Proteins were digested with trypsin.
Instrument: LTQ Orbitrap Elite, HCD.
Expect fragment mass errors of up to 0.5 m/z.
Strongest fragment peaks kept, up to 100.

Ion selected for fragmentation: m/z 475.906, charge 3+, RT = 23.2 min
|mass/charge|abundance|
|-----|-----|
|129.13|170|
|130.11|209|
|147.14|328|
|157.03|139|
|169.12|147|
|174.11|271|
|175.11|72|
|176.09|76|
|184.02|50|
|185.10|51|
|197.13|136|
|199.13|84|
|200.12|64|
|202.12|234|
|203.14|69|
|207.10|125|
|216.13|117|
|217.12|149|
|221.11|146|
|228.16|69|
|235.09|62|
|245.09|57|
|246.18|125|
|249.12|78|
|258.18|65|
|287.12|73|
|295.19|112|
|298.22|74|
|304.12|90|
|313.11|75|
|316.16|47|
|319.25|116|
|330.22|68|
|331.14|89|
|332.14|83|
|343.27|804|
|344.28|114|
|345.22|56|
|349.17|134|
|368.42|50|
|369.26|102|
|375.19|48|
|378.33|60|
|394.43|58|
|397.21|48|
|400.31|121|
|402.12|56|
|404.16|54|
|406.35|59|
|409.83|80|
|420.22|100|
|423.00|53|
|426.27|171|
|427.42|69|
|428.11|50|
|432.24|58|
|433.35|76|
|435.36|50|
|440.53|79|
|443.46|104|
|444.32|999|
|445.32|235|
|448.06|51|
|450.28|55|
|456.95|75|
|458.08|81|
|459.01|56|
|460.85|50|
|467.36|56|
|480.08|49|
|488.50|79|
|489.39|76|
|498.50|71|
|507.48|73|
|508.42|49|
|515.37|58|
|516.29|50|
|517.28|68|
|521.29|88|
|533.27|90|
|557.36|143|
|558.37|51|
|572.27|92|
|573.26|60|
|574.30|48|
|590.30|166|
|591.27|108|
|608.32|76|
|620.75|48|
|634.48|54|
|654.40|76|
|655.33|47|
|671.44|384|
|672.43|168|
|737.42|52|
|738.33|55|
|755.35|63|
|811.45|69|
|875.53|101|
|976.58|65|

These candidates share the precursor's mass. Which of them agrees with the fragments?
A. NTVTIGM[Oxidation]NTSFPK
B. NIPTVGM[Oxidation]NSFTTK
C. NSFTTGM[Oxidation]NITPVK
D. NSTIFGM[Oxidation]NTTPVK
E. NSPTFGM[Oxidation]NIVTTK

C, i.e. NSFTTGM[Oxidation]NITPVK. Counting the matched b and y ions gives 3 for A, 7 for B, 15 for C, 9 for D and 7 for E.

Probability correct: 0.99
Explained peaks:
  444.32 y4
  343.27 y3
  671.44 y6
  147.14 y1
  174.11 a2
  445.32 y4 iso1
  202.12 b2
  130.11 y1-NH3
  426.27 y4-H2O or b8-H2O 2+
  129.13 y1-H2O
  672.43 y6 iso1
  590.30 b6-H2O
  557.36 y5
  349.17 b3
  246.18 y2
  369.26 b7-H2O 2+
  875.53 y8
  533.27 b5-H2O or b10-H2O 2+
  331.14 b3-H2O
  409.83 y7 2+
  608.32 b6
  228.16 y2-H2O
  976.58 y9
  755.35 b7
  432.24 b4-H2O
  450.28 b4
  185.10 b2-NH3
  558.37 y5 iso1